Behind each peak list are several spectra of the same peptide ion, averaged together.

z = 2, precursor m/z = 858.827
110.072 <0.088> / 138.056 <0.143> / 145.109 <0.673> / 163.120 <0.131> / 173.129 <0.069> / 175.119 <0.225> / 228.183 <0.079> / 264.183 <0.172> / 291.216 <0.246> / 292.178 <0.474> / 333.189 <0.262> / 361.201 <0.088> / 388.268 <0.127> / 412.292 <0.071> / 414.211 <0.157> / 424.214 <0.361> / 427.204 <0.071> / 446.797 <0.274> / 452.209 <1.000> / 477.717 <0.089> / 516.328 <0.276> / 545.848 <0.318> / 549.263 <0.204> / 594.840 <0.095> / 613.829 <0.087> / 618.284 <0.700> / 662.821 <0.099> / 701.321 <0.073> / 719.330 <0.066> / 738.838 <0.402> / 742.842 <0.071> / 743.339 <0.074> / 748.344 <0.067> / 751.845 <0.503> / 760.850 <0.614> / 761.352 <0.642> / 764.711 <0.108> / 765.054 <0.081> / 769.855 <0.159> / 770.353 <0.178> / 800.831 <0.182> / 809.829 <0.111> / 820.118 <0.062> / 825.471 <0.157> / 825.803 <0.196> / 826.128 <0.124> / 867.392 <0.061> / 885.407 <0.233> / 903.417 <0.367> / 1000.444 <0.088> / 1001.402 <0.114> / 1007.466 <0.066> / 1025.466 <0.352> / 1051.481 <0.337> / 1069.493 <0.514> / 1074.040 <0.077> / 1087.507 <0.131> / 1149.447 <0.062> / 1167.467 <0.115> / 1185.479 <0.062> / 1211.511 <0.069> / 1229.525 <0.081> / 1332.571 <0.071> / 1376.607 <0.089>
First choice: (+144.10)-FC(+57.02)PS(+79.97)PST(+79.97)SSEGTR
Assignment confidence: 45%
Next best: (+144.10)-FC(+57.02)PS(+79.97)PS(+79.97)TSSEGTR (25%); (+144.10)-FC(+57.02)PS(+79.97)PSTS(+79.97)SEGTR (15%); (+144.10)-FC(+57.02)PS(+79.97)PSTSS(+79.97)EGTR (15%)
Too few site-determining ions to place the modification firmly.
Source protein: Deoxycytidine kinase (Dck, P43346)
Organism: Mus musculus
What each peak is (top candidate):
- 145.109: whole tag
- 175.119: y1
- 264.183: a1
- 292.178: b1
- 333.189: y3
- 424.214: a2
- 452.209: b2
- 549.263: b3
- 618.284: b4-H3PO4
- 719.330: y7-H3PO4
- 903.417: y9-H3PO4
- 1001.402: y9
- 1167.467: y11-H3PO4

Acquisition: Species of origin: Mus musculus. Fragmentation was done with HCD.